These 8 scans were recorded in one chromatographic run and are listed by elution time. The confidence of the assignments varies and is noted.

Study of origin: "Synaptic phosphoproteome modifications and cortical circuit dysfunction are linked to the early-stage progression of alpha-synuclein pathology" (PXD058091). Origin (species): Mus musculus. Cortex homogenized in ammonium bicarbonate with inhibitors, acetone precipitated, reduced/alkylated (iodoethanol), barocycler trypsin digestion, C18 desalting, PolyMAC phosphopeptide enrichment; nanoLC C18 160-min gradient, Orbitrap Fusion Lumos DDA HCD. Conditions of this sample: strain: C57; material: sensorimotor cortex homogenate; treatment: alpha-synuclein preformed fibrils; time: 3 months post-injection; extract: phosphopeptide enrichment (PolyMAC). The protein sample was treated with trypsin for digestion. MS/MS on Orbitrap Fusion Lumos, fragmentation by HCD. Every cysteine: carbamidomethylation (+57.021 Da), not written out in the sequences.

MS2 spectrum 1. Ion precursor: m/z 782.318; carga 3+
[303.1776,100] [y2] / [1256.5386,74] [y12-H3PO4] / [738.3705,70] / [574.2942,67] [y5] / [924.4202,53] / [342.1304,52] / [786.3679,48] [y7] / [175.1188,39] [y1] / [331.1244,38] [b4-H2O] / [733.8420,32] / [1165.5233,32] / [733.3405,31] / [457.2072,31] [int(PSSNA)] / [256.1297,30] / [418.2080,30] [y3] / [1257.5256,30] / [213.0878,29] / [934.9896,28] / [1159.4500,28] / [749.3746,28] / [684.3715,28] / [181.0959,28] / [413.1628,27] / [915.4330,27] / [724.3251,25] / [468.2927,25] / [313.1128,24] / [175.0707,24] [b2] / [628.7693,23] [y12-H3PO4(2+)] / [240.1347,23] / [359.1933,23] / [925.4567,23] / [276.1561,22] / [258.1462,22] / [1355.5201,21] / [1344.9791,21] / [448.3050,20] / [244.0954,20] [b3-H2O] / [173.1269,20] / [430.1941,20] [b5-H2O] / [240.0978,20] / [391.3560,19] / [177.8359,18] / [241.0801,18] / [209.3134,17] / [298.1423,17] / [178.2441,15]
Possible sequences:
1. SSSSVSPSSNAPGSCS(+79.97)PDGVDQR | 0.80
2. SSSSVSPSSNAPGS(+79.97)CSPDGVDQR | 0.05
Measured neutral mass: 2343.932 Da

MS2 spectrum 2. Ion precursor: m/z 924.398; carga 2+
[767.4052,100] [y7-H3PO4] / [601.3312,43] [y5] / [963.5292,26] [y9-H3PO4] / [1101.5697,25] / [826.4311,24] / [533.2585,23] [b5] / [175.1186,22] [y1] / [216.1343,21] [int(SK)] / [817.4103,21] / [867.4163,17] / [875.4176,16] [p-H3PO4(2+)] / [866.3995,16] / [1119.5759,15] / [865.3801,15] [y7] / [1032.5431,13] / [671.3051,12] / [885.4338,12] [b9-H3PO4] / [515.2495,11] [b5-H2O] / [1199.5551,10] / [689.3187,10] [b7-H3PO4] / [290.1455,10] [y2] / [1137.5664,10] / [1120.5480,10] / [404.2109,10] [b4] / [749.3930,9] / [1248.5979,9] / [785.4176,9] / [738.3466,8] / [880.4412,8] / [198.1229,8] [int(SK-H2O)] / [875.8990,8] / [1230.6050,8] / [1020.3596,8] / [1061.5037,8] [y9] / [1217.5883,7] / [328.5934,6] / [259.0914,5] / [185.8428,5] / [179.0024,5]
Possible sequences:
1. TSSKESS(+79.97)PVPS(+79.97)PTLDR | 0.70
2. TSSKES(+79.97)SPVPS(+79.97)PTLDR | 0.20
Measured neutral mass: 1846.781 Da

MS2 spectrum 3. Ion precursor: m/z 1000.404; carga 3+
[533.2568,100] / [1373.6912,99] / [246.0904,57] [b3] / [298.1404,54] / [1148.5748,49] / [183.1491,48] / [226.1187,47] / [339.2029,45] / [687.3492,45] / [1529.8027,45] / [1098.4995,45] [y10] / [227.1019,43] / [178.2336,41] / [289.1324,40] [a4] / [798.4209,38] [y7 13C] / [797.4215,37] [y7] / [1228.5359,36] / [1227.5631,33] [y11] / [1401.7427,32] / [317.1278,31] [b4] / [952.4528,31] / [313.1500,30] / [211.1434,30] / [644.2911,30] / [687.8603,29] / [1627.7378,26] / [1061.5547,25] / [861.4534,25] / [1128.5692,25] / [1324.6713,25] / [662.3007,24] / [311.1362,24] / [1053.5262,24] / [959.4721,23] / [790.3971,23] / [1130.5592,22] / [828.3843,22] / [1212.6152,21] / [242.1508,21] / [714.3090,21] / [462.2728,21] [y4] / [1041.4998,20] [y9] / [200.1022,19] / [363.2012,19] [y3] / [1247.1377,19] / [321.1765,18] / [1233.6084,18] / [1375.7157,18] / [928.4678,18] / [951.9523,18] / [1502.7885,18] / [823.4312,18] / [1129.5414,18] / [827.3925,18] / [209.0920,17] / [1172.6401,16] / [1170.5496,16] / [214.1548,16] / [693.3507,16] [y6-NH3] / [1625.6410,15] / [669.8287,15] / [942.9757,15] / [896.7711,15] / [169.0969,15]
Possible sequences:
1. MGGAITAASCNHSSS(+79.97)MEEGEDSTFVTSR | 0.20
2. MGGAITAAS(+79.97)CNHSSSMEEGEDSTFVTSR | 0.20
3. MGGAITAASCNHSS(+79.97)SMEEGEDSTFVTSR | 0.15
4. MGGAIT(+79.97)AASCNHSSSMEEGEDSTFVTSR | 0.15
Measured neutral mass: 2998.190 Da

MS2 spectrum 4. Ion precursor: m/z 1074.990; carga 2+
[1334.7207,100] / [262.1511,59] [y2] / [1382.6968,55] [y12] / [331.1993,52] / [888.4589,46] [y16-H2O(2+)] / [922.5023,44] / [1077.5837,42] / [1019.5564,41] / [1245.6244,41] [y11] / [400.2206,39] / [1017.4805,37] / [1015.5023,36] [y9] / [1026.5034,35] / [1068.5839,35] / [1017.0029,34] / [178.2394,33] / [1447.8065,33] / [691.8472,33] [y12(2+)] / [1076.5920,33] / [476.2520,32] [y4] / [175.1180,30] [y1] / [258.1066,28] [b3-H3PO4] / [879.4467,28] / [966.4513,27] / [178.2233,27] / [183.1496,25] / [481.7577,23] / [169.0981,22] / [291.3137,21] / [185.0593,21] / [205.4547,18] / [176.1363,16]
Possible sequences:
1. S(+79.97)TSTPNVHMVSTTLHVDSR | 0.40
2. STS(+79.97)TPNVHMVSTTLHVDSR | 0.25
3. STST(+79.97)PNVHMVSTTLHVDSR | 0.20
4. ST(+79.97)STPNVHMVSTTLHVDSR | 0.05
Measured neutral mass: 2147.965 Da

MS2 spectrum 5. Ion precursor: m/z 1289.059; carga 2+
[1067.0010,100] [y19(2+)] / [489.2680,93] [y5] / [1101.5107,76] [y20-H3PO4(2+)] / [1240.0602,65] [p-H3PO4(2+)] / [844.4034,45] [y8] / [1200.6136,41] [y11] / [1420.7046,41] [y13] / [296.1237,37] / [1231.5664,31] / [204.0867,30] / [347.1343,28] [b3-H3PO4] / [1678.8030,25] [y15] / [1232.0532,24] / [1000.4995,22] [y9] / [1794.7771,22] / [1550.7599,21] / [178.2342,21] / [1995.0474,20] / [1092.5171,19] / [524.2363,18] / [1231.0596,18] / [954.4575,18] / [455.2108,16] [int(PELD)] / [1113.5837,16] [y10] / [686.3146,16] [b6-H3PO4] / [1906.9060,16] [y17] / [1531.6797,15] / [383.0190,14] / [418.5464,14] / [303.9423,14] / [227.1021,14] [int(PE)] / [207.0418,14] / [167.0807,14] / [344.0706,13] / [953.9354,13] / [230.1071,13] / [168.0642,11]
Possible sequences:
1. YNS(+79.97)PELDEEGYSIRPEEPGSTK | 0.99
Explained intensity: 60%
Measured neutral mass: 2576.103 Da

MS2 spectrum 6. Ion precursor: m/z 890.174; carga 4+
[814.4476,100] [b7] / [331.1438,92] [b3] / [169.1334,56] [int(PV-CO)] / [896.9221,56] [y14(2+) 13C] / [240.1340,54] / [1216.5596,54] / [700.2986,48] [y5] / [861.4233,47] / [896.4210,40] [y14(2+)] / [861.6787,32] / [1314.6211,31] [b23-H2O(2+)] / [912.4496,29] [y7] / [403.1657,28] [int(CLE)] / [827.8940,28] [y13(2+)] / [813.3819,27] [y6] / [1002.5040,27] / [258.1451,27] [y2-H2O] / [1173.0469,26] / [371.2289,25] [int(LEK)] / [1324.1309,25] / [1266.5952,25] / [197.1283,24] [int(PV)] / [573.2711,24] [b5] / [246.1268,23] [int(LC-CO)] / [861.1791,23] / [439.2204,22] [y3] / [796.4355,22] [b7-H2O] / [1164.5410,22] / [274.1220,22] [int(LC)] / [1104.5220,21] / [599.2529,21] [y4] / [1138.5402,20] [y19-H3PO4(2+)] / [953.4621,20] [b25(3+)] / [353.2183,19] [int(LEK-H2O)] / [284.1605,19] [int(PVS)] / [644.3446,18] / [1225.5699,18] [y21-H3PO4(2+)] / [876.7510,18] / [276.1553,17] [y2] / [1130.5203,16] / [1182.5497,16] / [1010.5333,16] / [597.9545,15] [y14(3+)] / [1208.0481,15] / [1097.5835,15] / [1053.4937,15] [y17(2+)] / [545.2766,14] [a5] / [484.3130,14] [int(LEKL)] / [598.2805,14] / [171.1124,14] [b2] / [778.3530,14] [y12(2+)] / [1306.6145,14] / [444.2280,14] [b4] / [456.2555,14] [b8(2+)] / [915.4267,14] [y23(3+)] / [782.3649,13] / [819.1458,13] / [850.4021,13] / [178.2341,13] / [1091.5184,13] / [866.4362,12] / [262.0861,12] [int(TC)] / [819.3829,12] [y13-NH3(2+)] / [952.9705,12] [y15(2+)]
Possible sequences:
1. GLCLEKLPVSSS(+79.97)TSNLHVDREQDVITCYEK | 0.35
2. GLCLEKLPVSSST(+79.97)SNLHVDREQDVITCYEK | 0.20
3. GLCLEKLPVSS(+79.97)STSNLHVDREQDVITCYEK | 0.15
4. GLCLEKLPVS(+79.97)SSTSNLHVDREQDVITCYEK | 0.15
Measured neutral mass: 3556.667 Da

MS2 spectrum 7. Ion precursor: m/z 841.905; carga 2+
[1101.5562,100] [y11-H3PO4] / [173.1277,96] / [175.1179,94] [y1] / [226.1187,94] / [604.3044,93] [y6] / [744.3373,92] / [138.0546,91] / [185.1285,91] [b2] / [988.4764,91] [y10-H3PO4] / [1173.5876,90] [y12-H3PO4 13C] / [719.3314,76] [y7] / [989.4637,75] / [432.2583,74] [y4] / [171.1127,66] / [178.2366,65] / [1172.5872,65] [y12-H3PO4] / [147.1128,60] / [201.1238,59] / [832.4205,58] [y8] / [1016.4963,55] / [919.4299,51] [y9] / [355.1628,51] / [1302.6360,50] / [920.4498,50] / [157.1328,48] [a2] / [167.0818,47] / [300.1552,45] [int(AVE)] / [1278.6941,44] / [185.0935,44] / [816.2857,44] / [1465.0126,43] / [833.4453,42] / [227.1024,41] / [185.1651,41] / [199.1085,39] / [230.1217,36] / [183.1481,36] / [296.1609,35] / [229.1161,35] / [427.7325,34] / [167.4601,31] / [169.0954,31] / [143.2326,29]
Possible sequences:
1. LAVEALS(+79.97)SLDGDLSGR | 0.65
2. LAVEALSS(+79.97)LDGDLSGR | 0.35
Measured neutral mass: 1681.795 Da

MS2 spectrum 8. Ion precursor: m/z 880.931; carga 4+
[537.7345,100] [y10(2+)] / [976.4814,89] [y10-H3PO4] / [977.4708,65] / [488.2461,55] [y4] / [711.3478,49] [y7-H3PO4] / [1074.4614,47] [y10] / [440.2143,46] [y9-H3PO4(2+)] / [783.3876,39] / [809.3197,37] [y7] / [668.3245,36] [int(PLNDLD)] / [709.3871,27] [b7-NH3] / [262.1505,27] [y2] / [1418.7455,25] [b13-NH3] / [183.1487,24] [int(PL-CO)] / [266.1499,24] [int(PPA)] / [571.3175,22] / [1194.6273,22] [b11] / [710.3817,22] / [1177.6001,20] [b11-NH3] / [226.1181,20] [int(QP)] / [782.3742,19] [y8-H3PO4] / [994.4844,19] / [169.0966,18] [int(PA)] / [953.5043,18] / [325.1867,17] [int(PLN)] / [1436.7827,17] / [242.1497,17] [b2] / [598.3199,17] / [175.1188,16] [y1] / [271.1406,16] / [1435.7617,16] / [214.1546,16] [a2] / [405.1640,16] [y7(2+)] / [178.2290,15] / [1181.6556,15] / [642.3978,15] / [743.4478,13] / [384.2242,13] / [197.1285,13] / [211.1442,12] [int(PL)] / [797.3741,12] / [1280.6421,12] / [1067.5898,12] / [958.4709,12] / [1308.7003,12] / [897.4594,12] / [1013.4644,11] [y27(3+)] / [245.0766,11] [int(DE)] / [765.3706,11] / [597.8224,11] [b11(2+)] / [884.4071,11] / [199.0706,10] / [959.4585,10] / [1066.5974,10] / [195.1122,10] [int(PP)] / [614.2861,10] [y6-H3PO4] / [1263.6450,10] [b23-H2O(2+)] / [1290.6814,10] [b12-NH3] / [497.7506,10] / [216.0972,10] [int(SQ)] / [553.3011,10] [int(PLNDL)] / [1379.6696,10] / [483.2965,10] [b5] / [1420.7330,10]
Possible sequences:
1. QLGLAKDPLEEIQPLNDLDESQPPAPGS(+79.97)PESR | 0.90
Explained intensity: 64%
Measured neutral mass: 3519.695 Da